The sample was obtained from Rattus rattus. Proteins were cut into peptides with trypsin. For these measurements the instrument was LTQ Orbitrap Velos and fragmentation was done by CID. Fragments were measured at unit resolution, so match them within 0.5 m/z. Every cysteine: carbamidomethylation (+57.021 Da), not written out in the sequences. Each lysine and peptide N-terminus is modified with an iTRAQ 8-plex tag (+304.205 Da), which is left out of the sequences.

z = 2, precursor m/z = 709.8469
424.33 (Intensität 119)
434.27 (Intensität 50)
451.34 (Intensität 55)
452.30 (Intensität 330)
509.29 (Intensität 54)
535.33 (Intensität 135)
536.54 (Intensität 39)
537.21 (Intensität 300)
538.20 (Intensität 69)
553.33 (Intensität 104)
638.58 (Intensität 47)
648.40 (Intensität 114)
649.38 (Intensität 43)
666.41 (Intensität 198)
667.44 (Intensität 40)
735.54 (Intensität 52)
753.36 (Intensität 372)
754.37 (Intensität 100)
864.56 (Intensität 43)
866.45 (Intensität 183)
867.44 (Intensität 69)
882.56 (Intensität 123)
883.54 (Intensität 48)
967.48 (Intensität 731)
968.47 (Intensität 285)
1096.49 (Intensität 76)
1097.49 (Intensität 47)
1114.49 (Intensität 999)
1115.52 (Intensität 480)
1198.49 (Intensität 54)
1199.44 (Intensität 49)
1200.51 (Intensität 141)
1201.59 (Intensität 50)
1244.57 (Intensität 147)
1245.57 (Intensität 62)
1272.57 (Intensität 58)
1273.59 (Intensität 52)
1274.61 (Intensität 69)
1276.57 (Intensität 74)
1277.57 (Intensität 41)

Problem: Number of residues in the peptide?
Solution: A total of 9 residues.

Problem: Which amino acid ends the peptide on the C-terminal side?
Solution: R (arginine).

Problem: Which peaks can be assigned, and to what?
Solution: 537.21: y4; 753.36: y6 +SE; 866.45: y7 +I; 967.48: y8 +T; 452.30: b1 +F; 553.33: b2 +T; 666.41: b3 +I; 882.56: b5 +SE; 1244.57: b8 +SCD; 535.33: b2-H2O; 648.40: b3-H2O; 735.54: b4-H2O; 864.56: b5-H2O; 424.33: a1; 538.20: y4 iso1; 649.38: b3-H2O iso1; 667.44: b3 iso1; 754.37: y6 iso1; 867.44: y7 iso1; 883.54: b5 iso1; 968.47: y8 iso1; 1245.57: b8 iso1

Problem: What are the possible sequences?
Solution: FTISESCDR (confidence 0.99)

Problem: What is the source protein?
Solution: Transducin-like enhancer protein 4 (Tle4, Q07141, Rattus norvegicus), residues 26 to 34.